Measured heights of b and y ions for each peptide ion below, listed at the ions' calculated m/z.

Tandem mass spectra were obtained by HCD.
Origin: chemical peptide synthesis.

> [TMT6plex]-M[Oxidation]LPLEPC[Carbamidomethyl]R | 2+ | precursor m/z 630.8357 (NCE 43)
m/z 884.466 intensiteit 130 y7 / m/z 829.469 intensiteit 20 b5 / m/z 771.382 intensiteit 430 y6 / m/z 700.427 intensiteit 20 b4 / m/z 674.329 intensiteit 40 y5
m/z 561.245 intensiteit 60 y4 / m/z 490.290 intensiteit 140 b2 / m/z 432.202 intensiteit 999 y3 / m/z 386.195 intensiteit 20 y6^2 / m/z 377.206 intensiteit 210 b1
m/z 335.150 intensiteit 30 y2 / m/z 175.119 intensiteit 450 y1

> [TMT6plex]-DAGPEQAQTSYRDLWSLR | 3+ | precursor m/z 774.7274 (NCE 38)
m/z 1074.532 intensiteit 207 b17^2 / m/z 1026.505 intensiteit 103 b8 / m/z 1017.990 intensiteit 207 b16^2 / m/z 989.492 intensiteit 792 y17^2 / m/z 974.474 intensiteit 138 b15^2
m/z 953.974 intensiteit 276 y16^2 / m/z 925.463 intensiteit 138 y15^2 / m/z 898.447 intensiteit 207 b7 / m/z 881.434 intensiteit 241 b14^2 / m/z 827.410 intensiteit 276 b6
m/z 824.892 intensiteit 723 b13^2 / m/z 812.416 intensiteit 344 y13^2 / m/z 789.425 intensiteit 276 y6 / m/z 712.868 intensiteit 103 y11^2 / m/z 699.351 intensiteit 620 b5
m/z 674.398 intensiteit 758 y5 / m/z 561.314 intensiteit 207 y4 / m/z 473.256 intensiteit 930 b3 / m/z 416.234 intensiteit 276 b2 / m/z 375.235 intensiteit 172 y3
m/z 345.197 intensiteit 620 b1 / m/z 288.203 intensiteit 172 y2 / m/z 175.119 intensiteit 999 y1

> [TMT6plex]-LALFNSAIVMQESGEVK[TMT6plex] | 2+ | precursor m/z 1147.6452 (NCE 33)
m/z 1952.036 intensiteit 70 y16 / m/z 1767.915 intensiteit 110 y14 / m/z 1419.771 intensiteit 90 y11 / m/z 1348.734 intensiteit 110 y10 / m/z 1235.650 intensiteit 619 y9
m/z 1158.708 intensiteit 360 b9 / m/z 1136.582 intensiteit 609 y8 / m/z 1059.640 intensiteit 599 b8 / m/z 1005.541 intensiteit 280 y7 / m/z 946.556 intensiteit 669 b7
m/z 877.483 intensiteit 110 y6 / m/z 875.519 intensiteit 370 b6 / m/z 788.487 intensiteit 450 b5 / m/z 748.440 intensiteit 519 y5 / m/z 674.444 intensiteit 410 b4
m/z 661.408 intensiteit 110 y4 / m/z 527.375 intensiteit 749 b3 / m/z 475.344 intensiteit 390 y2 / m/z 414.291 intensiteit 999 b2 / m/z 376.276 intensiteit 709 y1
m/z 343.254 intensiteit 549 b1

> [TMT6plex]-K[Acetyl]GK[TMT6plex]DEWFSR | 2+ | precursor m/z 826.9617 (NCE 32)
m/z 1478.804 intensiteit 260 b8 / m/z 1253.648 intensiteit 140 y8 / m/z 1058.625 intensiteit 160 b5 / m/z 929.582 intensiteit 859 b4 / m/z 839.368 intensiteit 50 y6
m/z 814.555 intensiteit 100 b3 / m/z 739.906 intensiteit 190 b8^2 / m/z 724.341 intensiteit 999 y5 / m/z 696.390 intensiteit 110 b7^2 / m/z 627.327 intensiteit 60 y8^2
m/z 622.856 intensiteit 150 b6^2 / m/z 595.299 intensiteit 420 y4 / m/z 529.816 intensiteit 110 b5^2 / m/z 465.295 intensiteit 170 b4^2 / m/z 457.297 intensiteit 40 b2
m/z 409.219 intensiteit 80 y3 / m/z 400.276 intensiteit 350 b1 / m/z 262.151 intensiteit 80 y2 / m/z 175.119 intensiteit 340 y1

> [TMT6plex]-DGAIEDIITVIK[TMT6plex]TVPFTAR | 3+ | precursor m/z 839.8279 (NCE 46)
m/z 1461.899 intensiteit 20 y11 / m/z 1261.783 intensiteit 30 y9 / m/z 1157.625 intensiteit 30 b9 / m/z 1148.699 intensiteit 30 y8 / m/z 1056.578 intensiteit 60 b8
m/z 943.493 intensiteit 190 b7 / m/z 864.021 intensiteit 20 b12^2 / m/z 830.409 intensiteit 999 b6 / m/z 791.441 intensiteit 70 y7 / m/z 715.382 intensiteit 160 b5
m/z 690.393 intensiteit 70 y6 / m/z 591.325 intensiteit 240 y5 / m/z 586.340 intensiteit 290 b4 / m/z 473.256 intensiteit 599 b3 / m/z 402.219 intensiteit 260 b2
m/z 347.204 intensiteit 50 y3 / m/z 345.197 intensiteit 300 b1 / m/z 246.156 intensiteit 50 y2 / m/z 175.119 intensiteit 310 y1

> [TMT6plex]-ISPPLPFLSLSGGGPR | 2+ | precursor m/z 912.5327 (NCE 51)
m/z 1394.779 intensiteit 30 y14 / m/z 1297.726 intensiteit 40 y13 / m/z 1200.674 intensiteit 10 y12 / m/z 1087.589 intensiteit 120 y11 / m/z 990.537 intensiteit 60 y10
m/z 981.597 intensiteit 20 b7 / m/z 843.468 intensiteit 110 y9 / m/z 737.476 intensiteit 200 b5 / m/z 730.384 intensiteit 150 y8 / m/z 643.352 intensiteit 80 y7
m/z 624.392 intensiteit 30 b4 / m/z 530.268 intensiteit 120 y6 / m/z 527.339 intensiteit 100 b3 / m/z 443.236 intensiteit 160 y5 / m/z 430.286 intensiteit 729 b2
m/z 386.215 intensiteit 90 y4 / m/z 343.254 intensiteit 999 b1 / m/z 329.193 intensiteit 80 y3 / m/z 272.172 intensiteit 130 y2 / m/z 175.119 intensiteit 230 y1

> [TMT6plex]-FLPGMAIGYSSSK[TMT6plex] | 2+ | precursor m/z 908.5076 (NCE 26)
m/z 1440.740 intensiteit 90 b12 / m/z 1439.777 intensiteit 160 y12 / m/z 1353.707 intensiteit 20 b11 / m/z 1326.693 intensiteit 869 y11 / m/z 1266.675 intensiteit 20 b10
m/z 1229.640 intensiteit 50 y10 / m/z 1179.643 intensiteit 60 b9 / m/z 1172.618 intensiteit 30 y9 / m/z 1041.578 intensiteit 140 y8 / m/z 1016.580 intensiteit 30 b8
m/z 970.541 intensiteit 120 y7 / m/z 959.559 intensiteit 140 b7 / m/z 857.457 intensiteit 290 y6 / m/z 846.474 intensiteit 110 b6 / m/z 800.435 intensiteit 50 y5
m/z 775.437 intensiteit 90 b5 / m/z 720.392 intensiteit 120 y12^2 / m/z 663.850 intensiteit 140 y11^2 / m/z 644.397 intensiteit 30 b4 / m/z 637.372 intensiteit 90 y4
m/z 587.375 intensiteit 20 b3 / m/z 550.340 intensiteit 50 y3 / m/z 490.323 intensiteit 999 b2 / m/z 463.308 intensiteit 40 y2 / m/z 377.239 intensiteit 350 b1
m/z 376.276 intensiteit 130 y1

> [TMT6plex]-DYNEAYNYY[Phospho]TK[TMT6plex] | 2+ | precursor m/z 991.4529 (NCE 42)
m/z 1262.553 intensiteit 50 b8 / m/z 1231.560 intensiteit 20 y7 / m/z 1160.523 intensiteit 20 y6 / m/z 1099.489 intensiteit 140 b7 / m/z 997.459 intensiteit 50 y5
m/z 985.446 intensiteit 120 b6 / m/z 883.416 intensiteit 70 y4 / m/z 822.383 intensiteit 330 b5 / m/z 751.346 intensiteit 519 b4 / m/z 720.353 intensiteit 100 y3
m/z 622.303 intensiteit 360 b3 / m/z 508.260 intensiteit 260 b2 / m/z 477.323 intensiteit 300 y2 / m/z 376.276 intensiteit 430 y1 / m/z 345.197 intensiteit 999 b1

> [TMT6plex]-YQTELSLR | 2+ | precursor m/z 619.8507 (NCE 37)
m/z 951.498 intensiteit 410 b6 / m/z 864.466 intensiteit 420 b5 / m/z 846.468 intensiteit 260 y7 / m/z 751.382 intensiteit 909 b4 / m/z 718.409 intensiteit 160 y6
m/z 622.340 intensiteit 270 b3 / m/z 617.362 intensiteit 80 y5 / m/z 521.292 intensiteit 300 b2 / m/z 488.319 intensiteit 430 y4 / m/z 393.234 intensiteit 350 b1
m/z 375.235 intensiteit 90 y3 / m/z 288.203 intensiteit 90 y2 / m/z 175.119 intensiteit 999 y1

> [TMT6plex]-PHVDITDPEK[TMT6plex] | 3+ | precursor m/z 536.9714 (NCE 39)
m/z 1007.536 intensiteit 30 b7 / m/z 818.446 intensiteit 30 y5 / m/z 791.461 intensiteit 30 b5 / m/z 717.398 intensiteit 60 y4 / m/z 678.377 intensiteit 270 b4
m/z 602.371 intensiteit 549 y3 / m/z 563.350 intensiteit 70 b3 / m/z 505.318 intensiteit 210 y2 / m/z 504.272 intensiteit 40 b7^2 / m/z 464.282 intensiteit 270 b2
m/z 446.758 intensiteit 20 b6^2 / m/z 396.234 intensiteit 50 b5^2 / m/z 376.276 intensiteit 260 y1 / m/z 359.203 intensiteit 10 y4^2 / m/z 339.692 intensiteit 999 b4^2
m/z 301.689 intensiteit 270 y3^2 / m/z 282.179 intensiteit 50 b3^2 / m/z 232.645 intensiteit 130 b2^2

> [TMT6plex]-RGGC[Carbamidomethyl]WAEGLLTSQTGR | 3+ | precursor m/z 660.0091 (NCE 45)
m/z 1216.609 intensiteit 80 b9 / m/z 1132.596 intensiteit 130 y11 / m/z 1103.525 intensiteit 350 b8 / m/z 1061.559 intensiteit 220 y10 / m/z 1046.504 intensiteit 200 b7
m/z 932.516 intensiteit 400 y9 / m/z 917.461 intensiteit 150 b6 / m/z 875.495 intensiteit 160 y8 / m/z 846.424 intensiteit 200 b5 / m/z 762.410 intensiteit 480 y7
m/z 665.350 intensiteit 40 b10^2 / m/z 660.345 intensiteit 300 b4 / m/z 649.326 intensiteit 819 y6 / m/z 608.808 intensiteit 200 b9^2 / m/z 552.266 intensiteit 739 b8^2
m/z 548.279 intensiteit 430 y5 / m/z 523.756 intensiteit 500 b7^2 / m/z 500.314 intensiteit 220 b3 / m/z 461.247 intensiteit 170 y4 / m/z 459.234 intensiteit 350 b6^2
m/z 443.293 intensiteit 40 b2 / m/z 423.716 intensiteit 390 b5^2 / m/z 386.271 intensiteit 200 b1 / m/z 333.188 intensiteit 180 y3 / m/z 330.676 intensiteit 360 b4^2
m/z 250.661 intensiteit 100 b3^2 / m/z 232.140 intensiteit 160 y2 / m/z 193.639 intensiteit 50 b1^2 / m/z 175.119 intensiteit 999 y1

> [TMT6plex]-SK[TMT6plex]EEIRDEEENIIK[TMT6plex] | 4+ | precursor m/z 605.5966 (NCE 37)
m/z 1218.641 intensiteit 10 y8 / m/z 1103.615 intensiteit 30 y7 / m/z 1022.552 intensiteit 50 b13^2 / m/z 974.572 intensiteit 40 y6 / m/z 966.010 intensiteit 180 b12^2
m/z 932.545 intensiteit 30 b4 / m/z 909.468 intensiteit 869 b11^2 / m/z 873.460 intensiteit 40 y12^2 / m/z 852.446 intensiteit 180 b10^2 / m/z 845.529 intensiteit 50 y5
m/z 808.938 intensiteit 40 y11^2 / m/z 803.503 intensiteit 10 b3 / m/z 787.925 intensiteit 90 b9^2 / m/z 744.417 intensiteit 190 y10^2 / m/z 723.404 intensiteit 30 b8^2
m/z 716.487 intensiteit 140 y4 / m/z 701.728 intensiteit 30 y13^3 / m/z 687.875 intensiteit 10 y9^2 / m/z 682.037 intensiteit 40 b13^3 / m/z 658.882 intensiteit 60 b7^2
m/z 644.342 intensiteit 210 b12^3 / m/z 606.648 intensiteit 829 b11^3 / m/z 602.444 intensiteit 180 y3 / m/z 568.633 intensiteit 340 b10^3 / m/z 525.619 intensiteit 150 b9^3
m/z 523.318 intensiteit 70 b5^2 / m/z 489.360 intensiteit 999 y2 / m/z 482.605 intensiteit 130 b8^3 / m/z 466.776 intensiteit 200 b4^2 / m/z 439.591 intensiteit 190 b7^3
m/z 402.255 intensiteit 70 b3^2 / m/z 401.248 intensiteit 30 b6^3 / m/z 376.276 intensiteit 919 y1 / m/z 337.734 intensiteit 30 b2^2 / m/z 317.202 intensiteit 20 b1
m/z 245.184 intensiteit 30 y2^2